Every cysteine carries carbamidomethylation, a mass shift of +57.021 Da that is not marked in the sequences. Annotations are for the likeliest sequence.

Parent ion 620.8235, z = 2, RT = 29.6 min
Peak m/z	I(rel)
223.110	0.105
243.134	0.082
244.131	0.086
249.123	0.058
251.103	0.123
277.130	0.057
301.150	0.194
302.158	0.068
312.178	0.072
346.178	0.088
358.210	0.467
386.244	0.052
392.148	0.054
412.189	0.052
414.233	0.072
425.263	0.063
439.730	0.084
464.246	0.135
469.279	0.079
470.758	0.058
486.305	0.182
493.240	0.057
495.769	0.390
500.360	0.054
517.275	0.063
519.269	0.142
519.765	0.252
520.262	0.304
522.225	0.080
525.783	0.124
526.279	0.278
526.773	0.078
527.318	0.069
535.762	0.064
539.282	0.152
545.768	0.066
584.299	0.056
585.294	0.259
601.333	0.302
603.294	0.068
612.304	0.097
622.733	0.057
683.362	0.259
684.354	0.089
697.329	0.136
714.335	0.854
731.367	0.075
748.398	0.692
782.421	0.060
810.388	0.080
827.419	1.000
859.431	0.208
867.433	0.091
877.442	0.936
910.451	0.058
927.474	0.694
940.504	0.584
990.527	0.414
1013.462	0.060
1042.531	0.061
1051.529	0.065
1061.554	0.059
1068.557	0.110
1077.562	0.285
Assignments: 312.178: y2; 425.263: y3; 585.294: y4; 714.335: y5; 827.419: y6; 940.504: y7; 470.758: y7++; 1068.557: y8; 301.150: b3; 414.233: b4; 527.318: b5; 810.388: y6-NH3; 1051.529: y8-NH3; 525.783: y8-H2O++
Ranking: {"TAQIIECLHR": "99%"}
Calculated mass: 1239.6394 Da | Mass error: -5.6 ppm | Explained intensity: 30% | Bonds covered: 7 of 9 | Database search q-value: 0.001 | Measured neutral mass: 1239.632 Da | Order not fixed by the main ion series: T1-A2, H9-R10

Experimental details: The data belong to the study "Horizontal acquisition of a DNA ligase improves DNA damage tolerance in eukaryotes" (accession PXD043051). Source species: Adineta vaga. Sample details: material: whole animal soluble protein extract. Digestion was done with trypsin. Analysis was carried out on timsTOF Pro.